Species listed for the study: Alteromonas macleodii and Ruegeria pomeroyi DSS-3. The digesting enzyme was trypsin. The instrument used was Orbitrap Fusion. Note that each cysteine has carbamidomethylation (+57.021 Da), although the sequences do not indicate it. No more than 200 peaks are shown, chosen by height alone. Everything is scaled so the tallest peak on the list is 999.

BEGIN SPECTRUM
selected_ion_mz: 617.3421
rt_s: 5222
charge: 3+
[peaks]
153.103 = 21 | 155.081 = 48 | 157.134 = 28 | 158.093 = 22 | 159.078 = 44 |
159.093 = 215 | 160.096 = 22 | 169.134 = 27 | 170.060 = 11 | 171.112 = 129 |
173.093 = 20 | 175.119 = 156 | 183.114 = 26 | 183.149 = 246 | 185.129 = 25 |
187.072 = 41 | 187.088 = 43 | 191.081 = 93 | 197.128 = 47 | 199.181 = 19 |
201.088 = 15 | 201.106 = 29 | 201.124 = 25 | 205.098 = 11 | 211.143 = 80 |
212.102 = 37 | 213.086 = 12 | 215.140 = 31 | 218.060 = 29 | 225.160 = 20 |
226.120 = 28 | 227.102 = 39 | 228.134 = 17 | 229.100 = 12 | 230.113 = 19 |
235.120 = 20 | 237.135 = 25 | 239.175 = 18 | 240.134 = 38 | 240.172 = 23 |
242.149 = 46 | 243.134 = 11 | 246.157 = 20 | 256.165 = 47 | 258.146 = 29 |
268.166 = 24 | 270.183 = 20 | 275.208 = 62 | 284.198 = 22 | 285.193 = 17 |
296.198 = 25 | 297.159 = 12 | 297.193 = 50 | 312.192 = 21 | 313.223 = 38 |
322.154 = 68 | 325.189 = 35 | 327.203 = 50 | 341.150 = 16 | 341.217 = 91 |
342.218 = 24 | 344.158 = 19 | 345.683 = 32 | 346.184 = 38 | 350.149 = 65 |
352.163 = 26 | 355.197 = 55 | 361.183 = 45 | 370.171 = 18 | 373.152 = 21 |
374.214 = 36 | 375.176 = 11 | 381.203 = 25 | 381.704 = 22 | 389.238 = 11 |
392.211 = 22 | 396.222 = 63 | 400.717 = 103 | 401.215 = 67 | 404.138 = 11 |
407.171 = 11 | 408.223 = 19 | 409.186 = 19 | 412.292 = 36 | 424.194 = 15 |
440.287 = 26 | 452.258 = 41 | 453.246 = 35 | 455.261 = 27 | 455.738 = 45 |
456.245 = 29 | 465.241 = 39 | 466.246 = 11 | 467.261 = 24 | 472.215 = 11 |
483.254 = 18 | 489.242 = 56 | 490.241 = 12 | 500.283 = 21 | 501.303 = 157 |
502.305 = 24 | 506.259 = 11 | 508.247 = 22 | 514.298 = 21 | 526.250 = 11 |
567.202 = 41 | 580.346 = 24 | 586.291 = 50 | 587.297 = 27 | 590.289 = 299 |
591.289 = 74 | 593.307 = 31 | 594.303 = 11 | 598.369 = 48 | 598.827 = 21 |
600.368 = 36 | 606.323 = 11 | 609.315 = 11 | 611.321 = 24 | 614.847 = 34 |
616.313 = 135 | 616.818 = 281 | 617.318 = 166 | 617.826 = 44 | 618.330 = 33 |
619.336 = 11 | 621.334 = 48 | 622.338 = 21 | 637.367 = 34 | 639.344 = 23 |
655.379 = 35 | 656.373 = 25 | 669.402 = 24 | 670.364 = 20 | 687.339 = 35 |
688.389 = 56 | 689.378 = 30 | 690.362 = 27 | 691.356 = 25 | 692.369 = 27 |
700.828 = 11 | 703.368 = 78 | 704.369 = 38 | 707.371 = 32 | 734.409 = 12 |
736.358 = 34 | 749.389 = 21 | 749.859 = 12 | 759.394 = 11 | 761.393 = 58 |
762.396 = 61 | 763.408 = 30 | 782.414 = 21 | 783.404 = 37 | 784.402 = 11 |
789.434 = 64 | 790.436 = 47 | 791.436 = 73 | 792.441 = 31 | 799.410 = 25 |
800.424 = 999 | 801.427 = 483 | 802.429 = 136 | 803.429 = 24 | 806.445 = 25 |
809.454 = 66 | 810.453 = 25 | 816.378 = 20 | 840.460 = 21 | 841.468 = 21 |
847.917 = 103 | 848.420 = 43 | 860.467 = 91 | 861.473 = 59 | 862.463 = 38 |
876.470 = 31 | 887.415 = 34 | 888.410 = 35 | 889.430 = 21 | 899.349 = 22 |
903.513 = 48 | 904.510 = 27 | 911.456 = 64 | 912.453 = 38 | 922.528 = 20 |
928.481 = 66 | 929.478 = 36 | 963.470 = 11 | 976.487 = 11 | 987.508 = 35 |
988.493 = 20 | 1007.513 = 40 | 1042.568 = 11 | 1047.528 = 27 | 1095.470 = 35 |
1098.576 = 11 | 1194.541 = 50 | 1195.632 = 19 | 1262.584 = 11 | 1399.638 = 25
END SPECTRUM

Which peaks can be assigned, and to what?
y1+	175.119
y3+	361.183
y4+	489.242
y5+	590.289
y6+	703.368
y7+	800.424
y7++	400.717
y8+	928.481
y11+	1195.632
y17++	840.460
b2+	171.112
b3+	284.198
b4+	341.217
b5+	440.287
b8+	655.379
b10+	809.454
b11+	922.528
y1-NH3+	158.093
y3-NH3+	344.158
y4-NH3+	472.215
y7-H2O+	782.414
y7-NH3+	783.404
y8-NH3+	911.456
y8-H2O++	455.738
b2-H2O+	153.103
b7-H2O+	580.346
b8-H2O+	637.367
b10-H2O+	791.436
a4+	313.223
a5+	412.292
GPG internal	212.102
VGT-H2O internal	240.134
AIG internal	242.149
VGT internal	258.146
PGL internal	268.166
IGV internal	270.183
PIT internal	312.192
GPGL internal	325.189
IGVG internal	327.203
PGLQ internal	396.222
b4+ isotope	342.218
y7++ isotope	401.215
y4+ isotope	490.241
y5+ isotope	591.289
y6+ isotope	704.369
y7-NH3+ isotope	784.402
b10-H2O+ isotope	792.441
y7+ isotope	801.427
y7+ 2nd isotope	802.429
y7+ 3rd isotope	803.429
b10+ isotope	810.453
y8-NH3+ isotope	912.453
y8+ isotope	929.478

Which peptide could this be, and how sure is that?
VAIGVGTGPGLQPITQGER, 99%
Further peaks fit a co-eluting peptide: HVGDPIAAVVAETPDQAR [z=3] - b2+ 237.135, y2+ 246.157, y3+ 374.214, b4+ 409.186, y5+ 586.291, y6+ 687.339, b8+ 761.393, b9+ 860.467, y8+ 887.415